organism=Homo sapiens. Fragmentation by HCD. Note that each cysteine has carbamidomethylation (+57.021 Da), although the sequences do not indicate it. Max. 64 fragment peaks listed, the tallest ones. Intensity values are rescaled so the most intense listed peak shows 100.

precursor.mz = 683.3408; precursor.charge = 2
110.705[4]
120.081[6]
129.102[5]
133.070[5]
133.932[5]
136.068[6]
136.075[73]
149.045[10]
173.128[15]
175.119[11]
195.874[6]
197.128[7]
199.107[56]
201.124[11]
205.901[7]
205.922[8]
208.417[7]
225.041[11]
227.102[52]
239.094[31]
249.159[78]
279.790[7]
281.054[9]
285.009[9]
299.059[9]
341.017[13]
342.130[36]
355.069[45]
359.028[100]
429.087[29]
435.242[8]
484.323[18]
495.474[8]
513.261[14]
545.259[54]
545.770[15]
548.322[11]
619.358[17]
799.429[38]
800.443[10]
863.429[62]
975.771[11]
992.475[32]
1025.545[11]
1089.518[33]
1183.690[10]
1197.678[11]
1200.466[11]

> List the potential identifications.
YIPEDEALM[+15.9949]LR (99%)

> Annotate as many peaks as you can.
ion	m/z
y1	175.119
y3	435.242
y4	548.322
y5	619.358
y7	863.429
y8	992.475
y9	1089.518
y9 2+	545.259
y4-CH4SO	484.323
y7-CH4SO	799.429
a2	249.159
internal PED	342.130
immonium Y	136.075

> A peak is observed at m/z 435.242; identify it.
m/z 435.242 is assigned as y3, that is, the last 3 residues (MLR), charge 1+.

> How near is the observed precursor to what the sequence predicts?
Theoretical m/z 683.3396; mass error +1.8 ppm.

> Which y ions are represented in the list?
y1, y3, y4, y5, y7, y8 and y9.